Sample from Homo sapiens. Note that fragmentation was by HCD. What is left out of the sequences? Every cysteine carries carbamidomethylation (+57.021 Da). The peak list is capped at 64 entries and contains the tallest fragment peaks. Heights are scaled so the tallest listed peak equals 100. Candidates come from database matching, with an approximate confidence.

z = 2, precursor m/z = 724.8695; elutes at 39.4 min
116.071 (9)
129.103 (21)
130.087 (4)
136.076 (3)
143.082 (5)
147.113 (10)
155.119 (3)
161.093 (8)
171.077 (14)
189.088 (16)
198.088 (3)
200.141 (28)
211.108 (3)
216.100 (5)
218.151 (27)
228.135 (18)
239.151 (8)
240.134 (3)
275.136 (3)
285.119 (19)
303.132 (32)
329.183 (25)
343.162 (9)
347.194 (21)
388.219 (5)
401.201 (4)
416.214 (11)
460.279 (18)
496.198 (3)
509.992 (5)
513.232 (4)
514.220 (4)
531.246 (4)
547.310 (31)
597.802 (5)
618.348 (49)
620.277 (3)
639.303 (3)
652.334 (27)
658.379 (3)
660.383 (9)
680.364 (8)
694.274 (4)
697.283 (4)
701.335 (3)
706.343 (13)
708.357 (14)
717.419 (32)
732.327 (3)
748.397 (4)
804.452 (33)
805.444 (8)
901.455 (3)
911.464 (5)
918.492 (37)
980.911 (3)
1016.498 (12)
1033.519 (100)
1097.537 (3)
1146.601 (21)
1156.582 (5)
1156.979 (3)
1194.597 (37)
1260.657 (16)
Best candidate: STNLDNSVASIEAK
Conf.: 99%
PTMs: none
Theoretical neutral mass: 1447.7155 Da
Mass error: +6.2 ppm
Protein match: E3 ubiquitin-protein ligase COP1 (COP1, Q8NHY2)
Location: 542-555
Organism: Homo sapiens
Neutral mass: 1447.724 Da
Identified fragments:
  147.113 y1
  218.151 y2
  347.194 y3
  460.279 y4
  547.310 y5
  618.348 y6
  717.419 y7
  804.452 y8
  918.492 y9
  1033.519 y10
  1146.601 y11
  1260.657 y12
  189.088 b2
  303.132 b3
  416.214 b4
  531.246 b5
  732.327 b7
  129.103 y1-H2O
  130.087 y1-NH3
  200.141 y2-H2O
  329.183 y3-H2O
  901.455 y9-NH3
  1016.498 y10-NH3
  171.077 b2-H2O
  285.119 b3-H2O
  513.232 b5-H2O
  514.220 b5-NH3
  161.093 a2
  275.136 a3
  388.219 a4
  198.088 int. TN-H2O
  216.100 int. TN
  228.135 int. NL
  343.162 int. NLD